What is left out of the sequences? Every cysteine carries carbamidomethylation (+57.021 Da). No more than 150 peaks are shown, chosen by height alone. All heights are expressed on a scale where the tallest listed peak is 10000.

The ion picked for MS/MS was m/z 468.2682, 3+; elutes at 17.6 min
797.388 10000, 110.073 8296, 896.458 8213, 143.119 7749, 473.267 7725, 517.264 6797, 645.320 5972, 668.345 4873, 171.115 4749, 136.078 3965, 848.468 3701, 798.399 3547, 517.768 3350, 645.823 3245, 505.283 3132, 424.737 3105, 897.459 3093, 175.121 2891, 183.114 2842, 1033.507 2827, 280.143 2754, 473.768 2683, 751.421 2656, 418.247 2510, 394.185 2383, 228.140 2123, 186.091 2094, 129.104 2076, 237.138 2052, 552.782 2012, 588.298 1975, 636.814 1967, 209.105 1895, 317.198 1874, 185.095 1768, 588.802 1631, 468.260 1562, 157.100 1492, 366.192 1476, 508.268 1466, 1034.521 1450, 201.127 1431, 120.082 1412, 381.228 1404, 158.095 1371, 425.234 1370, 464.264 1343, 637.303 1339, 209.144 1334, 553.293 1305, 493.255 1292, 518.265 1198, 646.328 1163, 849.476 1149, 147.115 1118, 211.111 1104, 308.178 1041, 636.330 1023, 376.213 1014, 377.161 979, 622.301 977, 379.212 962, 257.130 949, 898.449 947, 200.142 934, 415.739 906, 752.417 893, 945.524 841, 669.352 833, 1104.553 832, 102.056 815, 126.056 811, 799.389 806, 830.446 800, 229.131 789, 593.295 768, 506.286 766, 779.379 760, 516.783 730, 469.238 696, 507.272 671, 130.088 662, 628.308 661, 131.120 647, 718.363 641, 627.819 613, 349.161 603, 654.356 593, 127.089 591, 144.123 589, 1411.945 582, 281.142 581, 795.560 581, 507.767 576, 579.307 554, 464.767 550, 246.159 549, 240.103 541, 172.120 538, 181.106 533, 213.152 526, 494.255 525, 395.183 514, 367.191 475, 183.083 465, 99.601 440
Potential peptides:
- AVVTSPPPTTAPHK, 0.99
PTMs: none
Elemental formula: C63H103N17O19
Monoisotopic mass: 1401.7616 Da
Error: +15.1 ppm
Share of listed intensity explained: 30%
Backbone bonds with an ion: 8 of 13
Source protein: Alpha-adducin (ADD1, P35611)
Protein positions: 8-21
Observed mass: 1401.783 Da
Order taken from the database: A1-V2, V3-T4, T9-A11, P12-H13
Peaks accounted for: y1+ at 147.12, y3+ at 381.23, y6+ at 654.36, y7+ at 751.42, y7++ at 376.21, y8+ at 848.47, y8++ at 424.74, y9+ at 945.52, y9++ at 473.27, y10++ at 516.78, b2+ at 171.12, y1-H2O+ at 129.10, y1-NH3+ at 130.09, y8-H2O+ at 830.45, y8-H2O++ at 415.74, y9-H2O++ at 464.26, y10-H2O++ at 507.77, y10-NH3++ at 508.27, a2+ at 143.12, Imm-H at 110.07, a2+ isotope at 144.12, b2+ isotope at 172.12, y8++ isotope at 425.23, y9-H2O++ isotope at 464.77, y9++ isotope at 473.77, y8+ isotope at 849.48

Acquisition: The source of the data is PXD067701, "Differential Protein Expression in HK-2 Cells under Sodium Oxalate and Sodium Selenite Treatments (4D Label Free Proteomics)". The analysed material came from Homo sapiens. Experimental condition: strain: HK-2; material: cells; treatment: sodium oxalate. Proteins were digested with trypsin. Note that the data were acquired on Q Exactive with HCD fragmentation.